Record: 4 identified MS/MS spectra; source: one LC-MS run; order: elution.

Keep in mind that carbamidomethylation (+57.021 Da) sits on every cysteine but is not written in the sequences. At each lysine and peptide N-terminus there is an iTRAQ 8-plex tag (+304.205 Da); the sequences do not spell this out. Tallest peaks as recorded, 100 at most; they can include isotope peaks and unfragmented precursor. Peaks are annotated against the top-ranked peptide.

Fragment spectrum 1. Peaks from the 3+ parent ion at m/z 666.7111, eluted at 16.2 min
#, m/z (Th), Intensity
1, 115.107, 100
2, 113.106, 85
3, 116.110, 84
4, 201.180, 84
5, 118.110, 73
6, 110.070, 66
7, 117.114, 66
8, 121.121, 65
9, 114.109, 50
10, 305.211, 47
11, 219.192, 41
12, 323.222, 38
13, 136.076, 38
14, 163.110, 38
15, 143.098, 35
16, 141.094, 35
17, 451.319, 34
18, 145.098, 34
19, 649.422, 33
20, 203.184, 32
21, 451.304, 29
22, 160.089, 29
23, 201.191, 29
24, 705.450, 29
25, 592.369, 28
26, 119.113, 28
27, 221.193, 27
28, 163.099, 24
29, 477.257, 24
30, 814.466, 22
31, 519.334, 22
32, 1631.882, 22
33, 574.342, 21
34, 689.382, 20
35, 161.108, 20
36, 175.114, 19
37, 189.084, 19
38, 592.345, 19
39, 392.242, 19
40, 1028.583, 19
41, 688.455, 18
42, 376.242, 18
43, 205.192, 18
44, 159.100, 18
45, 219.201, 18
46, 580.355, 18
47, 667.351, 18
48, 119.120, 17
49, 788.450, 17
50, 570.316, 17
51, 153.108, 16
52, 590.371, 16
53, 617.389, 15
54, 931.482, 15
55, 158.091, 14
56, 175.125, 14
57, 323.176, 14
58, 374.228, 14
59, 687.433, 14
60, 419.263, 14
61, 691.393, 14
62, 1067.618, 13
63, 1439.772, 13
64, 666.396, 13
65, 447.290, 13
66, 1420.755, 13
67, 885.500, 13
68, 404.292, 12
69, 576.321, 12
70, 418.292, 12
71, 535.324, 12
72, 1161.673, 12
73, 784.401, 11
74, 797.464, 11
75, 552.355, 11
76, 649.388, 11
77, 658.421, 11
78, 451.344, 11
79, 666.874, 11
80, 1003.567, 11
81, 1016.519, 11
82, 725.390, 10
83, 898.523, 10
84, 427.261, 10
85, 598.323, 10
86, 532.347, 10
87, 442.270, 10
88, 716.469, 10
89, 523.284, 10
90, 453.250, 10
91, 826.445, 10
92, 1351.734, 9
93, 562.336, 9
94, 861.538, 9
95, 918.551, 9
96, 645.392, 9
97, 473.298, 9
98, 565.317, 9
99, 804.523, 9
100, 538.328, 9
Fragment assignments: y1 451.319; y2 552.355; y3 649.422; b1 392.242; b3 592.369; b4 705.450; b5 804.523; b6 861.538; b7 918.551; b3-H2O 574.342; b4-H2O 687.433; tag reporter 113.106; tag reporter 114.109; tag reporter 115.107; tag reporter 116.110; tag reporter 117.114; tag reporter 118.110; tag reporter 119.113; tag reporter 119.120; tag reporter 121.121
Likeliest peptide: SISIVGGADGTSPTK, probability 0.90
Mods: only the fixed ones
Elemental formula: C72[13C]14H148N22[15N]2O29
Share of listed intensity explained: 34%
Bond coverage: 9 of 14

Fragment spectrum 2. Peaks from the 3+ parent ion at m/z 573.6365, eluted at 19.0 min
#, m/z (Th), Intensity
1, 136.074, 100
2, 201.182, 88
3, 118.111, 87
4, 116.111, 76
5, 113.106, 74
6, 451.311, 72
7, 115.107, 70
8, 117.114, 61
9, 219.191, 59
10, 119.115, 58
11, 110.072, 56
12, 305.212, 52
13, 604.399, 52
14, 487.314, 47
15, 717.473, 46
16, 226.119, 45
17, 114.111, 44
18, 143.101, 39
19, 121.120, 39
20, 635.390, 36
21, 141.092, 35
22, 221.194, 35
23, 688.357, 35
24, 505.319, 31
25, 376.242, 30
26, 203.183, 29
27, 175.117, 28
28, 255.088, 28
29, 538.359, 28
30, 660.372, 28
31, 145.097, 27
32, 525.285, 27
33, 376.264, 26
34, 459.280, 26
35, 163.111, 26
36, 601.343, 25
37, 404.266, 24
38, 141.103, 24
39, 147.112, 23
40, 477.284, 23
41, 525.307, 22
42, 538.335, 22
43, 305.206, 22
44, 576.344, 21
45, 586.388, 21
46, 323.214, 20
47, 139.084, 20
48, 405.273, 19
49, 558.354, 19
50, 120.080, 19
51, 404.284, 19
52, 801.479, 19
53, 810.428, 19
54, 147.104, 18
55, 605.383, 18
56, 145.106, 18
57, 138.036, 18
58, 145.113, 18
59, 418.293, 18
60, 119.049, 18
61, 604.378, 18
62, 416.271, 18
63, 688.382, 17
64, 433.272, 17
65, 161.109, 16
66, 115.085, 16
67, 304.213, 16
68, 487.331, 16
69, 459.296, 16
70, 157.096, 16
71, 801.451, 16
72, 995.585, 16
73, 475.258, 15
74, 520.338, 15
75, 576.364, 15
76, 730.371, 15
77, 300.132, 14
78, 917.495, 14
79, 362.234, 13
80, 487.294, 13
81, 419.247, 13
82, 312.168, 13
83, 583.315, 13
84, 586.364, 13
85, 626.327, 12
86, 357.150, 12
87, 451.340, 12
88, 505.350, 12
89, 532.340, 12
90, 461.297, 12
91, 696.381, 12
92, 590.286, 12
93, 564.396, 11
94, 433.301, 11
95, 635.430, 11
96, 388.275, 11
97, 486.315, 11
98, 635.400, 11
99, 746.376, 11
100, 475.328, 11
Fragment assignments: y1 175.117; y5 487.294; y6 601.343; y7 730.371; y12++ 626.327; b2 525.307; b3 688.357; b4 801.451; a3 660.372; immonium Y 136.074; tag ion 305.212; tag reporter 113.106; tag reporter 114.111; tag reporter 115.107; tag reporter 116.111; tag reporter 117.114; tag reporter 118.111; tag reporter 119.115; tag reporter 121.120
Likeliest peptide: YGYLSTENAAAVR, probability 0.90
Mods: only the fixed ones
Elemental formula: C69[13C]7H119N20[15N]O24
Share of listed intensity explained: 32%
Bond coverage: 8 of 12

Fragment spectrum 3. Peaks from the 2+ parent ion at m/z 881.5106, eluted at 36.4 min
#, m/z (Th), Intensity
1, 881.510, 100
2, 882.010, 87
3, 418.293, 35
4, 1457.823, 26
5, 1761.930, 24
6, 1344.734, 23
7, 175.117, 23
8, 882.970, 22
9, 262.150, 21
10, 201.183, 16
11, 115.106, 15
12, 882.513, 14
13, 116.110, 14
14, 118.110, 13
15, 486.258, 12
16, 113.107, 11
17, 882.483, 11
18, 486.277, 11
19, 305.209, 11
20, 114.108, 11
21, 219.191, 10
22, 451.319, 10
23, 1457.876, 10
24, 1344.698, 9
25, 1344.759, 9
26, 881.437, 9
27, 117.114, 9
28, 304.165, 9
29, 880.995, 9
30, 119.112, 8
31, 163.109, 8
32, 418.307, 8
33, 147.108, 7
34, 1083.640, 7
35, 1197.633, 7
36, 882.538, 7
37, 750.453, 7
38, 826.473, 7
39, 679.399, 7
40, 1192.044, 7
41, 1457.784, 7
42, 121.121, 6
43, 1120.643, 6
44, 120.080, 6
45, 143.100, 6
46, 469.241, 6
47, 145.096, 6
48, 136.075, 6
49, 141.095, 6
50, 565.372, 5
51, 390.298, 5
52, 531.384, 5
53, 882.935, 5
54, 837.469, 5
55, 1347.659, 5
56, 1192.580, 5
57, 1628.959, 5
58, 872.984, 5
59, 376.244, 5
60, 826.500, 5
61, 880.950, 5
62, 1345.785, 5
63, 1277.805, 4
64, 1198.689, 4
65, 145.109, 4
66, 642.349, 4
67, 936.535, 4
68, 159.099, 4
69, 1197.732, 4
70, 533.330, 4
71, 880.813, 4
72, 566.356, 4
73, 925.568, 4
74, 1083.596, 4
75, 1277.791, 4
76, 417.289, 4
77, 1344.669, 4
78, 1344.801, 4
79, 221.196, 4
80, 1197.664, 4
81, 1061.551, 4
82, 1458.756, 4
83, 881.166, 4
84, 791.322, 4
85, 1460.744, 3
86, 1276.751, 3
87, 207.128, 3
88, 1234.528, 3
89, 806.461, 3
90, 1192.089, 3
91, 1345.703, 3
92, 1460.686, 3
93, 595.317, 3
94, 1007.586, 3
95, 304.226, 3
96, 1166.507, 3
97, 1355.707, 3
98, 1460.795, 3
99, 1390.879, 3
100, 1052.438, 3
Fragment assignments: y1 175.117; y4 486.258; y6 642.349; y8 826.473; y11 1083.596; y12 1197.664; y13 1344.734; b1 418.293; b2 565.372; b3 679.399; b4 750.453; b5 837.469; b6 936.535; b7 1007.586; b8 1120.643; b10 1276.751; y4-NH3 469.241; a1 390.298; precursor-NH3++ 872.984; precursor++ 881.510; tag ion 305.209; tag reporter 113.107; tag reporter 114.108; tag reporter 115.106; tag reporter 116.110; tag reporter 117.114; tag reporter 118.110; tag reporter 119.112; tag reporter 121.121; precursor++ iso1 882.010; precursor++ iso2 882.513
Likeliest peptide: IFNASVALGVPVDR, probability 0.99
Mods: only the fixed ones
Elemental formula: C73[13C]7H132N21[15N]O22
Share of listed intensity explained: 51%
Bond coverage: 10 of 13

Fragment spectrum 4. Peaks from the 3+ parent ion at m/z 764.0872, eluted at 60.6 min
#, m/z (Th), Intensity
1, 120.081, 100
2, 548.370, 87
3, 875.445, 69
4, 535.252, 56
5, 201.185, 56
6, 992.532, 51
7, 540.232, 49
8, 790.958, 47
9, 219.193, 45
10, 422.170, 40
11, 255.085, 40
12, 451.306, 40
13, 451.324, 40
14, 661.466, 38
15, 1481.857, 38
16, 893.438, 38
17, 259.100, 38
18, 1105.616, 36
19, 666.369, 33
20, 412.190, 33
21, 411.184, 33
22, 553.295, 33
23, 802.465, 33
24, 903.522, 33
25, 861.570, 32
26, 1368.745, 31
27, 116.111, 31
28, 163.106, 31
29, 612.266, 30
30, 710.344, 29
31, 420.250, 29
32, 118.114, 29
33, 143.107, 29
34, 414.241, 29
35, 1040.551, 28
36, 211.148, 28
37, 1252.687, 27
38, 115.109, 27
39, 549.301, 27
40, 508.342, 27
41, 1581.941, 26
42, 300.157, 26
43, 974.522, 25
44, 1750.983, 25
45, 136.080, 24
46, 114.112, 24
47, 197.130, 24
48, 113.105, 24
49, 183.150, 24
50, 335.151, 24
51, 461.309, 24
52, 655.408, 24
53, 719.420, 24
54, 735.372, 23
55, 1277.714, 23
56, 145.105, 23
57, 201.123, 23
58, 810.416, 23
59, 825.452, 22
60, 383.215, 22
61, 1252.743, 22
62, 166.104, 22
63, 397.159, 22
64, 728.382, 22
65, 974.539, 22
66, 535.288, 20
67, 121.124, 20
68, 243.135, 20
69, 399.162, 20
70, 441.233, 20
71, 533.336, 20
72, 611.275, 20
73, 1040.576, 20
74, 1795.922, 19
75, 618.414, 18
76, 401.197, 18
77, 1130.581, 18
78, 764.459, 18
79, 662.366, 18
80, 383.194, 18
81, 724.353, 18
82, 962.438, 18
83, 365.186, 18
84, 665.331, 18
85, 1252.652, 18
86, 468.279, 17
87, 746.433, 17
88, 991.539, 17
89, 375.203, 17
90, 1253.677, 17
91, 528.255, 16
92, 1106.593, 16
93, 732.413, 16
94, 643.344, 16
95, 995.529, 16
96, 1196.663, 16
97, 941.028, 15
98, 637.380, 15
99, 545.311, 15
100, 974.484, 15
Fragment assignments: y4 414.241; b3 662.366; b7 992.532; b8 1105.616; b9 1252.687; y3-NH3 300.157; b6-H2O 875.445; b7-H2O 974.522; tag reporter 113.105; tag reporter 114.112; tag reporter 115.109; tag reporter 116.111; tag reporter 118.114
Likeliest peptide: EDLSGSVLFIGQVLNPLAN, probability 0.90
Mods: only the fixed ones
Elemental formula: C96[13C]7H168N25[15N]O32
Share of listed intensity explained: 15%
Bond coverage: 5 of 18

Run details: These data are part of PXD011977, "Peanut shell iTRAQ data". The specimen is from Arachis hypogaea. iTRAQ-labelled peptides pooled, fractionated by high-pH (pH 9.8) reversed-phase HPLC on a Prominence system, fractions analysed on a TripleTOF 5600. Conditions of this sample: run type: fraction series; material: shell; extract: high-pH reversed-phase peptide fraction; itraq channels: mixed treatment conditions. Cleavage enzyme: trypsin. The mass spectrometer used for acquisition was TripleTOF 5600.